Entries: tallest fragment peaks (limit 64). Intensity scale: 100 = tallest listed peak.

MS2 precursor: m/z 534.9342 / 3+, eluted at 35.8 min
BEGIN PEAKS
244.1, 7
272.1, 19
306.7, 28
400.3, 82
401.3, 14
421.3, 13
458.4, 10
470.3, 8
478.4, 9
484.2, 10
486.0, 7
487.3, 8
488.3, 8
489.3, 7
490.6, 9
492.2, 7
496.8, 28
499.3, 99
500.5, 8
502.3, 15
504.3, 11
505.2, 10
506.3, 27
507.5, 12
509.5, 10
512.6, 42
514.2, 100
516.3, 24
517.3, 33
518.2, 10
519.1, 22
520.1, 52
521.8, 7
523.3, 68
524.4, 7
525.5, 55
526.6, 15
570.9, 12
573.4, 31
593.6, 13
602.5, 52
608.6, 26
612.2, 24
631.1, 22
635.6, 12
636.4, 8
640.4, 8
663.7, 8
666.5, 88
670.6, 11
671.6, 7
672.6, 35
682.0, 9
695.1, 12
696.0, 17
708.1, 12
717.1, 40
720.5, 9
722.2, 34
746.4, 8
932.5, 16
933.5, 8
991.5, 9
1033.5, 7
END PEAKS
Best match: (+57.02)-LTADFRDDPDPRK, 0.75
Annotation:
- 666.5: y11++
- 400.3: y3+
- 602.5: b10++
- 717.1: y12++
- 573.4: y9++
- 306.7: y5++
- 612.2: y5+
- 631.1: y10++
- 272.1: b2+
- 401.3: y3+ isotope
- 458.4: b4+
- 991.5: b8+
- 478.4: y12+++
- 487.3: b8-H2O++
- 244.1: a2+

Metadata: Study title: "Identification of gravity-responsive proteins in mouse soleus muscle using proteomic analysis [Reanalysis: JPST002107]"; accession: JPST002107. Taxonomy: Mus musculus. Recorded for this sample: strain: C57BL/6J; material: soleus muscle; treatment: hypergravity. Protease for the digest: trypsin. Instrument used: LTQ Orbitrap Elite. Fragment m/z values are accurate only to about 0.5.